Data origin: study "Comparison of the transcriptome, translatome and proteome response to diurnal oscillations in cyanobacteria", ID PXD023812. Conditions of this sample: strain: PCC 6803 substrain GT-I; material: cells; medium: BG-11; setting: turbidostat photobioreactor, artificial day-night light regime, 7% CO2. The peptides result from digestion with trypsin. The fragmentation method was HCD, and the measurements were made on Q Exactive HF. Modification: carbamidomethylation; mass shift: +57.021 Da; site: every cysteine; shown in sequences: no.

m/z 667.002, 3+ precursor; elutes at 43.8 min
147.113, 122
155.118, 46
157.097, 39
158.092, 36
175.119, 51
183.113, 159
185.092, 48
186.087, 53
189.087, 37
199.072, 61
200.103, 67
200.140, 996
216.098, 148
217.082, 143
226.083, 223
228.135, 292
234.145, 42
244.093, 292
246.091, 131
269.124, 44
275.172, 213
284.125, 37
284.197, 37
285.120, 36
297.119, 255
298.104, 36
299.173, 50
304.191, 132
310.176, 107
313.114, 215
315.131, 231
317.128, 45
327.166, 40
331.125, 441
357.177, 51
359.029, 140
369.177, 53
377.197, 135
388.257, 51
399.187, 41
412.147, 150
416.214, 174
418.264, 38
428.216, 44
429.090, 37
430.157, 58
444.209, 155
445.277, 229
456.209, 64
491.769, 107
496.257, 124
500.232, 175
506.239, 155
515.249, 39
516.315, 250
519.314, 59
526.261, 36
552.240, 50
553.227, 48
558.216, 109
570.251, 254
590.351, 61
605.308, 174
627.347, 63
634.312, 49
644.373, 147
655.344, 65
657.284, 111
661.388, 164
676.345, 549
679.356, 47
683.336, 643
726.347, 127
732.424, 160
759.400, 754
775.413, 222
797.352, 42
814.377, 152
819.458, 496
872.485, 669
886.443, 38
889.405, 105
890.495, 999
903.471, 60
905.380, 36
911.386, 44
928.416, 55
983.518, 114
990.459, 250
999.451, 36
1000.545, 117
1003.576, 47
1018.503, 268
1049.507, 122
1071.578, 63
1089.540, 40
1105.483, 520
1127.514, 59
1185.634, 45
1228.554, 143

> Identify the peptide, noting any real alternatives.
1) SPAAENIMNAQIDQAGLGAK: 99%

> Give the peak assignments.
y1	147.11
y3	275.17
y4	388.26
y5	445.28
y6	516.32
y7	644.37
y8	759.40
y9	872.49
y10	1000.55
y11	1071.58
b2	185.09
b4	327.17
b5	456.21
b6	570.25
b7	683.34
b8	814.38
b9	928.42
b10	999.45
b11	1127.51
y2-H2O	200.14
y7-NH3	627.35
y10-NH3	983.52
y10-H2O(2+)	491.77
b6-H2O	552.24
b6-NH3	553.23
b8-NH3	797.35
b9-NH3	911.39
a2	157.10
a3	228.14
a4	299.17
a5	428.22
a7	655.34
internal AEN-H2O	297.12
internal AEN	315.13
internal MNA	317.13
internal ENI	357.18
internal PAAE	369.18
Probably co-isolated: DTNIASAAATALSK, 2+, precursor 667.35. Ions: b2 217.08, y2 234.15, b3 331.13, y4 418.26, b4 444.21, b5 515.25, y5 519.31, y6 590.35, y7 661.39, y8 732.42, y9 819.46, y10 890.50, y11 1003.58